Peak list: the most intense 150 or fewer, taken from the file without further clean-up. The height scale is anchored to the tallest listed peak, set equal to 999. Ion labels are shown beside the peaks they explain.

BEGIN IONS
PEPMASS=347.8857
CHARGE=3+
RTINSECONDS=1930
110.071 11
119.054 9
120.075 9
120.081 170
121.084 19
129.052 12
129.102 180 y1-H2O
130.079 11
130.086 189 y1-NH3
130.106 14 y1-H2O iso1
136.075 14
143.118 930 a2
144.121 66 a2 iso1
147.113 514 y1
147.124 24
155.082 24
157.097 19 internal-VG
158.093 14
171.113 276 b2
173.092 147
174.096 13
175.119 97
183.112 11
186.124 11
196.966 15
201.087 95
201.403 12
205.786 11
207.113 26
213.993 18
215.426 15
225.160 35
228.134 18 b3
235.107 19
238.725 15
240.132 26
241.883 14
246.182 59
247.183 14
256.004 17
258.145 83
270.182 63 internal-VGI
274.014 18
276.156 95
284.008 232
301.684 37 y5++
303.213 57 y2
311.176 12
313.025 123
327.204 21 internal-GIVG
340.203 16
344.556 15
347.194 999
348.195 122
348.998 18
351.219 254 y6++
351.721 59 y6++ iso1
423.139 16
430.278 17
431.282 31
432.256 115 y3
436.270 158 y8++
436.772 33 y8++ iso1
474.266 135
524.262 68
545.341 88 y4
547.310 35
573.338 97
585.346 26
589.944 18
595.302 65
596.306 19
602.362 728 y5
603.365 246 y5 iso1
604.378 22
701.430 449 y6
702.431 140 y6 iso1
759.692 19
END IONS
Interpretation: AVGIVGIERK
Estimated confidence: firm, 99%
Also possible: none found
Elemental formula: C46H84N14O13; Precursor mass error: +1.0 ppm; Bonds covered: 8 of 9

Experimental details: Source species: Homo sapiens. The protease used was trypsin. The fragments were produced by HCD.